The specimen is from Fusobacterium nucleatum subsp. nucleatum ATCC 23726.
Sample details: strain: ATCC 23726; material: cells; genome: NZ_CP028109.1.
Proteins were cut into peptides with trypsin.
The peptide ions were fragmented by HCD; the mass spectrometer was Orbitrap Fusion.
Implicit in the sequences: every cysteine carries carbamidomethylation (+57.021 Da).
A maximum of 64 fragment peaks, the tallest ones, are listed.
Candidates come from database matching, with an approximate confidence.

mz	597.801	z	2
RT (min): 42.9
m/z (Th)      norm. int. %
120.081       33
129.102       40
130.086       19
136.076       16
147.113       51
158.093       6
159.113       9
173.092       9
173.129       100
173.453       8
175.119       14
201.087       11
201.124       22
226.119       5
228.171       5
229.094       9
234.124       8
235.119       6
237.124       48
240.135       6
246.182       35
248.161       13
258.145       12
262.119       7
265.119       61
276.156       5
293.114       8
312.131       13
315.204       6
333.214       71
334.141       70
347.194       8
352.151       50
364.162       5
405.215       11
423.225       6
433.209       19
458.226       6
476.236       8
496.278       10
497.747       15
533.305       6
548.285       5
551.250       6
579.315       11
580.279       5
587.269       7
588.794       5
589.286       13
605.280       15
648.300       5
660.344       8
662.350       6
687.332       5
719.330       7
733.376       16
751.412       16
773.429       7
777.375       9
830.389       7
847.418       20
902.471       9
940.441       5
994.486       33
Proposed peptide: SIFNKEEAEK
Assignment confidence: 99%
Mods: none | Elemental formula: C52H83N13O19 | Calculated mass: 1193.5928 Da | Matched intensity: 38% | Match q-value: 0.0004 | Observed mass: 1193.587 Da
Fragment annotation: y1 +K = 147.113, y2 +E = 276.156, y3 +A = 347.194, y4 +E = 476.236, y5 +E = 605.280, y6 +K = 733.376, y7 +N = 847.418, y8 +F = 994.486, y8++ = 497.747, b2 +SI = 201.124, y1-H2O = 129.102, y1-NH3 = 130.086, y2-H2O = 258.145, y4-H2O = 458.226, y5-H2O = 587.269, a2 = 173.129, precursor-H2O++ = 588.794, F immonium = 120.081